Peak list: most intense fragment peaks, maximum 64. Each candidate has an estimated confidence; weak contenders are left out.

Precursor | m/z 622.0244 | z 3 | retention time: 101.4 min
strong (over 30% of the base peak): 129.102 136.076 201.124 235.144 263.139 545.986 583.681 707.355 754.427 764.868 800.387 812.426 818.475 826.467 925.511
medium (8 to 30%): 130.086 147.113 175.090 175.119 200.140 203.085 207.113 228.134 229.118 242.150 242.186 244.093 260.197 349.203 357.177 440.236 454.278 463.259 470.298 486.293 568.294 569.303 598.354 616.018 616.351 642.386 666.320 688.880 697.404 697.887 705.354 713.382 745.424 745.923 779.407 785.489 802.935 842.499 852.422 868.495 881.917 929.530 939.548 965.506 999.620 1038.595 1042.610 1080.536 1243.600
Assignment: DLKLENLLLDKDGHIK
Match confidence: 0.99
Alternative assignments: n/a
Modifications: none; Elemental formula: C83H142N22O26; Calculated mass: 1863.0466 Da; Error: +2.6 ppm; Bonds covered: 13 of 15; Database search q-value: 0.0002; Precursor neutral mass: 1863.051 Da
Fragment annotation:
129.10  y1-H2O
130.09  y1-NH3
147.11  y1
201.12  a2
229.12  b2
242.19  y2-H2O
260.20  y2
349.20  y6^2+
357.18  LEN internal
454.28  y4
463.26  y8^2+
470.30  b4
545.99  y14^3+
569.30  y5
583.68  y15^3+
616.02  parent-H2O^3+
616.35  parent-NH3^3+
688.88  y12-H2O^2+
697.40  y6
697.89  y12^2+
713.38  b6
745.42  y13-H2O^2+
745.92  y13-H2O^2+ M+1
754.43  y13^2+
802.94  b14^2+
812.43  y7
818.48  y14^2+
826.47  b7
925.51  y8
939.55  b8
1038.60  y9
Another precursor seems to contribute: VYADGIYDLFHQGHAR (3+), giving y1 175.12, b2 263.14, y4 440.24, y5 568.29, y6 705.35, y7 852.42, y8 965.51, y9 1080.54, y10 1243.60

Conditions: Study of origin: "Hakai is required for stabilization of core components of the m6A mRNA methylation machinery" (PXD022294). The sample originates from Drosophila melanogaster. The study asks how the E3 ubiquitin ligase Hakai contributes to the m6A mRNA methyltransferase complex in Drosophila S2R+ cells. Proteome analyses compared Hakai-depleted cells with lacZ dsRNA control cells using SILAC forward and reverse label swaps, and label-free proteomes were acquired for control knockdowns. The sample: strain: S2R+; material: cells; silac mix: Hakai knockdown (heavy) vs lacZ control knockdown (light), forward. The peptides result from digestion with trypsin. Spectra were recorded on Q Exactive Plus using HCD fragmentation.